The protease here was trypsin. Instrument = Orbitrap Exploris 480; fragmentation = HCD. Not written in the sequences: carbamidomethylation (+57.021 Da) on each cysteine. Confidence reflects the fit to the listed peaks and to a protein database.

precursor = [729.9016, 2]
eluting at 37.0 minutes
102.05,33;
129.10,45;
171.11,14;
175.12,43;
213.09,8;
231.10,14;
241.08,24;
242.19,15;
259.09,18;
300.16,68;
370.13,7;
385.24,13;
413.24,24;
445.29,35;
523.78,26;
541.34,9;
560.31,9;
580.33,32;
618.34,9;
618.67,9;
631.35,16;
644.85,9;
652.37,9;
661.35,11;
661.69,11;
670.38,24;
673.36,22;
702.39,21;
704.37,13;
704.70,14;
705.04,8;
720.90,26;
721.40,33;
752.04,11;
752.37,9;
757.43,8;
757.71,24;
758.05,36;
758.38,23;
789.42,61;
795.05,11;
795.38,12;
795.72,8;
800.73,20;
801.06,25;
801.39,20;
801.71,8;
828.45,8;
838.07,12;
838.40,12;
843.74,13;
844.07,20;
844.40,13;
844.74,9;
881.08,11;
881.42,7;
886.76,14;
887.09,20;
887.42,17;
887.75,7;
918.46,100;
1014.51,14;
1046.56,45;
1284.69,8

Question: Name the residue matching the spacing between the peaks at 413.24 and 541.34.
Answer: A difference of 128.10 is observed; it matches lysine (K), residue mass 128.09.

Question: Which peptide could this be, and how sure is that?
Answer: LGELKESAADAAKR
Match confidence: 99%

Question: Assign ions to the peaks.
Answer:
y9: 918.46
b3: 300.16
y8: 789.42
y10: 1046.56
y1: 175.12
y4: 445.29
immonium E: 102.05
parent-H2O++ M+1: 721.40
y11++: 580.33
parent-H2O++: 720.90
y10++: 523.78
b6: 670.38
b4: 413.24
y13++: 673.36
y7: 702.39
y6: 631.35
internal LK: 242.19
b10: 1014.51
b2: 171.11
a4: 385.24
y12++: 644.85
b6-H2O: 652.37
y5: 560.31
b5: 541.34
b13: 1284.69
b8: 828.45